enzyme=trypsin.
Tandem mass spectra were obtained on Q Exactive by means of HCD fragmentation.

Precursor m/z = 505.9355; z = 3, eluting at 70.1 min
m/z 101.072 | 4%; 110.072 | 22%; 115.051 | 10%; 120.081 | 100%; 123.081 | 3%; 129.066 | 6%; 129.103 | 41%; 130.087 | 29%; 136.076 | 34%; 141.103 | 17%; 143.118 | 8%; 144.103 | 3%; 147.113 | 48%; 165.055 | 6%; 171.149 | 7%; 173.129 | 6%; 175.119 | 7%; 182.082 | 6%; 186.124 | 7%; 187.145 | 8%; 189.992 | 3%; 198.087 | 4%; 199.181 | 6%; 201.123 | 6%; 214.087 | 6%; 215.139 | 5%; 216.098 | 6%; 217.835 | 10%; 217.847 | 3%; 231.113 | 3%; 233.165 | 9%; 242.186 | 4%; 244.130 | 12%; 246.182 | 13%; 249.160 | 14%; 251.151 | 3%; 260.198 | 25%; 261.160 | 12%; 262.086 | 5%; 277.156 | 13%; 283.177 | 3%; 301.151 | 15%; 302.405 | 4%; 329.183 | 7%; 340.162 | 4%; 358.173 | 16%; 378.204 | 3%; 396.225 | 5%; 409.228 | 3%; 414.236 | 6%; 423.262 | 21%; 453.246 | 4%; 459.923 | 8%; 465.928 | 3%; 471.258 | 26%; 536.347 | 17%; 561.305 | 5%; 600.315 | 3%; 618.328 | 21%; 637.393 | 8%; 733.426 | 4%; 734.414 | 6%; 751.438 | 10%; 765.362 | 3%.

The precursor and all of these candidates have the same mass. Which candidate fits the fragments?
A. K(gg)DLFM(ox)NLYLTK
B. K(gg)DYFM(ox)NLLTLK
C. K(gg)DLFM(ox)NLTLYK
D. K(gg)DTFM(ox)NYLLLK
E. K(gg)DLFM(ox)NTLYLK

E (K(gg)DLFM(ox)NTLYLK). Matching b and y ions: 7 for A, 3 for B, 8 for C, 4 for D and 10 for E.

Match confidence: 99%
Assigned peaks: [(120.08, "imm(F)"), (147.11, "y1"), (129.10, "y1-H2O"), (136.08, "imm(Y)"), (130.09, "y1-NH3"), (471.26, "b3"), (260.20, "y2"), (423.26, "y3"), (618.33, "b4"), (536.35, "y4"), (358.17, "b2"), (301.15, "b4-NH3++"), (249.16, "int(LY-CO)"), (277.16, "int(LY)"), (261.16, "int(LF)"), (751.44, "y6"), (233.17, "int(LF-CO)"), (637.39, "y5"), (187.15, "int(TL-CO)"), (329.18, "int(NTL)"), (734.41, "y6-NH3"), (216.10, "int(NT)"), (215.14, "int(TL)"), (262.09, "int(M(ox)N)"), (242.19, "y2-H2O"), (198.09, "int(NT-H2O)"), (340.16, "b2-H2O"), (453.25, "b3-H2O"), (733.43, "y6-H2O"), (765.36, "b5"), (378.20, "int(TLY)"), (600.32, "b4-H2O")]